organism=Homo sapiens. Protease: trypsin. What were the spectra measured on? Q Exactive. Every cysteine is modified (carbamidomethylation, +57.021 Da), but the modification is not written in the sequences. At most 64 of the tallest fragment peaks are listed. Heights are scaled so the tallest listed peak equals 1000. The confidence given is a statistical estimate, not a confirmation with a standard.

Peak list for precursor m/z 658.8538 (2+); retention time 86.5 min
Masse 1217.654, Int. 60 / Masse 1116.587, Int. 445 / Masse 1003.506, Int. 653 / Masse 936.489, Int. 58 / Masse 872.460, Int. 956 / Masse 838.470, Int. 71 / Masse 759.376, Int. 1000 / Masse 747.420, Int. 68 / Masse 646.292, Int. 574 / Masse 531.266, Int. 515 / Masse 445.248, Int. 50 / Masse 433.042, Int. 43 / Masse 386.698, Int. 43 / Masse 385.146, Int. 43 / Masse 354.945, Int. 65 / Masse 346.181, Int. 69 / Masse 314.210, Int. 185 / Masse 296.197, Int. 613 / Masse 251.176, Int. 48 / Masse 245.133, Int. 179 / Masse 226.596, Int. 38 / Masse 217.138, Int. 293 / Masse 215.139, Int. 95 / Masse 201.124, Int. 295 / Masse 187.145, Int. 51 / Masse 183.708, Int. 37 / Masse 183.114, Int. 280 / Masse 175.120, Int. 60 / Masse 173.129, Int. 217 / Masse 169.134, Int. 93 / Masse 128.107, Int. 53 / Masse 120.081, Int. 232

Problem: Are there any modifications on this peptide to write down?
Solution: No modifications to list.

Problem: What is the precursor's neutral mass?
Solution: 1315.693 Da, found by subtracting 1.00728 from the m/z and multiplying the difference by 2.

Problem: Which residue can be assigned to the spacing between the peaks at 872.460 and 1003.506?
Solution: Delta = 131.046; match: methionine (M) (residue mass 131.040).

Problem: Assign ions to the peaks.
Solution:
175.120: y1
531.266: y4
646.292: y5
759.376: y6
872.460: y7
1003.506: y8
1116.587: y9
201.124: b2
314.210: b3
445.248: b4
183.114: b2-18
296.197: b3-18
173.129: a2
187.145: TL-28 internal
215.139: TL internal
217.138: LM-28 internal
245.133: LM internal
346.181: TLM internal

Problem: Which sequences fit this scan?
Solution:
1) VTLMLLDQNNR	99%

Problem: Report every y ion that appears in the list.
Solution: y1, y4, y5, y6, y7, y8 and y9.